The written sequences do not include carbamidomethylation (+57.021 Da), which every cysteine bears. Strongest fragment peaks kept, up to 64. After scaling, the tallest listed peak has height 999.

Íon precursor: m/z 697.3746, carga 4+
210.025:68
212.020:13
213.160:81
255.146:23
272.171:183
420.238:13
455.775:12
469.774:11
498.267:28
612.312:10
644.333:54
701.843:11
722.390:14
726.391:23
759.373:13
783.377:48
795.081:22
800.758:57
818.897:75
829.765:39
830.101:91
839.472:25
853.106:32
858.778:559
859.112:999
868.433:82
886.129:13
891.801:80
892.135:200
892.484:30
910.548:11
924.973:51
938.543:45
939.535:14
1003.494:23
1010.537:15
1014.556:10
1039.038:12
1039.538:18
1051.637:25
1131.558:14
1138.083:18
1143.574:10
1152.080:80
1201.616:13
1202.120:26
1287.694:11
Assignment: IVSSPQRAVIVAYDRQPFFNPEPR (prob. 0.99)
Elemental formula: C127H196N36O35
Calculated mass: 2785.4664 Da
Mass error: +1.0 ppm
Bonds covered: 17 of 23
Neutral mass: 2785.469 Da
Residues the ladder does not order: P5-A8, P17-F18, P21-E22, P23-R24
What each peak is:
m/z 213.160: b2
m/z 255.146: y2-NH3
m/z 272.171: y2
m/z 420.238: b8 2+
m/z 469.774: b9 2+
m/z 498.267: y4
m/z 612.312: y5
m/z 644.333: y10 2+
m/z 701.843: y11 2+
m/z 759.373: y6
m/z 783.377: y12 2+
m/z 800.758: y20 3+
m/z 818.897: y13 2+
m/z 829.765: y21 3+
m/z 830.101: y21 3+ iso1
m/z 839.472: b8
m/z 858.778: y22 3+
m/z 859.112: y22 3+ iso1
m/z 868.433: y14 2+
m/z 891.801: y23 3+
m/z 892.135: y23 3+ iso1
m/z 910.548: a9
m/z 924.973: y15 2+
m/z 938.543: b9
m/z 1003.494: y8
m/z 1014.556: b18 2+
m/z 1131.558: y9

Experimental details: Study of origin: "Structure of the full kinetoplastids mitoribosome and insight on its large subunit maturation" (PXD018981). Organisms in this study: Leishmania tarentolae and Trypanosoma cruzi cruzi. Proteins were subjected to digestion with trypsin. Tandem mass spectra were obtained on Q Exactive.